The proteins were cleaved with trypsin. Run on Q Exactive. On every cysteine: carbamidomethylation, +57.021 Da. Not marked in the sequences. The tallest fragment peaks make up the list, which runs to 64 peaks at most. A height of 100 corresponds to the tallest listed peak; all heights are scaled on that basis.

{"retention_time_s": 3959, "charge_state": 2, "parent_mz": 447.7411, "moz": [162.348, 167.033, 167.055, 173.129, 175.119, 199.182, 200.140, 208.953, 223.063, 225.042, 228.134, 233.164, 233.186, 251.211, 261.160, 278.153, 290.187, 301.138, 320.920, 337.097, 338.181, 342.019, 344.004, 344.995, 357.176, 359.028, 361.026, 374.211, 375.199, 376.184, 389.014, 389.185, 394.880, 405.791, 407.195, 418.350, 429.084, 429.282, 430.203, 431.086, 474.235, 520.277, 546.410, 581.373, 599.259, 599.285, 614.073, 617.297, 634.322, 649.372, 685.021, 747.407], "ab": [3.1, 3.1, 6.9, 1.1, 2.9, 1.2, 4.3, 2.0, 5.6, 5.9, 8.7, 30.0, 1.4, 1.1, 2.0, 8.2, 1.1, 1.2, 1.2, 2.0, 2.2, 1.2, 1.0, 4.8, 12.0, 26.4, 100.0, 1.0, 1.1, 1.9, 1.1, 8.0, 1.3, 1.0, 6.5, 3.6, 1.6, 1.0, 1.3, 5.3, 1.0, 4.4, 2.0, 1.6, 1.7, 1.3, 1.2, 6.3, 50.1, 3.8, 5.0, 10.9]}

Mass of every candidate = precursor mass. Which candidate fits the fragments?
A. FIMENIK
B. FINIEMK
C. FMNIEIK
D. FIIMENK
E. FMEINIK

Candidate B: FINIEMK.

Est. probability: 95%
What each peak is: y2 = 278.153, y3 = 407.195, y4 = 520.277, y5 = 634.322, y6 = 747.407, y6²⁺ = 374.211, b2 = 261.160, b3 = 375.199, y3-H2O = 389.185, y5-NH3 = 617.297, a2 = 233.164, NIE internal = 357.176